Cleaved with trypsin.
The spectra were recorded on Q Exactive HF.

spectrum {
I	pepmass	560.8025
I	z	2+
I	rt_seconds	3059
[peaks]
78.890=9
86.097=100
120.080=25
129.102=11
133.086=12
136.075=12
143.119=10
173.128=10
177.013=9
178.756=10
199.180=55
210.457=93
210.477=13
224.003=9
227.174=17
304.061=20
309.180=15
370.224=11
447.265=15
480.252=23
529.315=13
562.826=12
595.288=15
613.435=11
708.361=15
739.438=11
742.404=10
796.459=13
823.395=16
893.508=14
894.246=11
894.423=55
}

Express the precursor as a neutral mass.
It is 1119.590 Da, since (m/z − 1.00728) × 2 gives that value.

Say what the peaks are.
86.097 (imm(L/I)), 136.075 (imm(Y)), 199.180 (a2), 227.174 (b2), 480.252 (y4), 595.288 (y5), 708.361 (y6), 823.395 (y7), 894.423 (y8)

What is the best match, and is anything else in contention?
- LLADIDAAYR - very strong

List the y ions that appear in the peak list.
y4, y5, y6, y7 and y8.

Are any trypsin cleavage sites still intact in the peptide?
No missed cleavages.

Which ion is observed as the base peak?
mz=86.097; ion=imm(L/I); description=the immonium ion of leucine or isoleucine

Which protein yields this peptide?
NADH:ubiquinone reductase (non-electrogenic) (NDH2-I, A0A125YSM7), residues 491 to 500.